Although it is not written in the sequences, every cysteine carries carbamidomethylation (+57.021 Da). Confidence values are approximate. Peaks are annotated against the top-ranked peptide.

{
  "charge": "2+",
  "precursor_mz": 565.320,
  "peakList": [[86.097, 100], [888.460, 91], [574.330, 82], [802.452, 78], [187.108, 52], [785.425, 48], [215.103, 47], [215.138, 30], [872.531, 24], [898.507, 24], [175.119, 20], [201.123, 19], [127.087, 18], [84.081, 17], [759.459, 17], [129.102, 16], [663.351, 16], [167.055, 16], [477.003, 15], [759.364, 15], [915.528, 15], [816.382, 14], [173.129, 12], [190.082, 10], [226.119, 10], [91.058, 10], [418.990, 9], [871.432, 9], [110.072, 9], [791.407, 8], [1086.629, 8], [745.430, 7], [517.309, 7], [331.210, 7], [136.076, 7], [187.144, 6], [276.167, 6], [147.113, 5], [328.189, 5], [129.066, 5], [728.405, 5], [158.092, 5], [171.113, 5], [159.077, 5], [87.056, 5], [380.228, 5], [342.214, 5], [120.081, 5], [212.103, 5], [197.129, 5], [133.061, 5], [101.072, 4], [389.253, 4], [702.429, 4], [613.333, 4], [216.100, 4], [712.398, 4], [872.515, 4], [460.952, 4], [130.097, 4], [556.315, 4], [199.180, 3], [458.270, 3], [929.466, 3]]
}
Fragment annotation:
175.119  y1 +R
389.253  y3 +TI
517.309  y5 +GA
574.330  y6 +G
745.430  y7 +K(+43.01)
802.452  y8 +G
915.528  y9 +I
458.270  y9 2+
215.103  b2 +DV
328.189  b3 +I
556.315  b5 +GK(+43.01)
613.333  b6 +G
158.092  y1-NH3
728.405  y7-NH3
785.425  y8-NH3
898.507  y9-NH3
187.108  a2
101.072  internal GA-CO
129.066  internal GA
171.113  internal IG
187.144  internal TI-CO
197.129  internal TI-H2O
215.138  internal TI
342.214  internal IGK(+43.01)
86.097  imm(L/I)
ID: DVIGK(+43.01)GGATIR [strong]
Elemental formula: C47H84N16O16; Monoisotopic mass: 1128.6251 Da; Intensity explained: 56%; Bonds covered: 7 of 10; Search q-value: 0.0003; Protein: Polyribonucleotide nucleotidyltransferase (pnp, Q9HV59); Residues: 568-578; Taxon: Pseudomonas aeruginosa; Order not fixed by the main ion series: D1-V2, G7-A8, T9-I10

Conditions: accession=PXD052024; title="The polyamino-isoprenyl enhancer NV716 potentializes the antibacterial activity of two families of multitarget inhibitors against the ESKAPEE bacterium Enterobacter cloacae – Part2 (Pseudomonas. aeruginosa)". Sample origin: Pseudomonas aeruginosa BWHPSA046. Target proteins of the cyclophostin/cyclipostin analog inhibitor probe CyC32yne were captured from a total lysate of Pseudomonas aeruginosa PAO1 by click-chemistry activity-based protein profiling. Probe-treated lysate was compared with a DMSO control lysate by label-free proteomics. Experimental condition: strain: PAO1; material: total cell lysate; extract: streptavidin enrichment of desthiobiotin-clicked proteins. Peptides were generated by digestion with trypsin. The experiment used Q Exactive Plus as its mass spectrometer. Where isotope peaks gave a fragment's charge, it was converted to its singly charged m/z.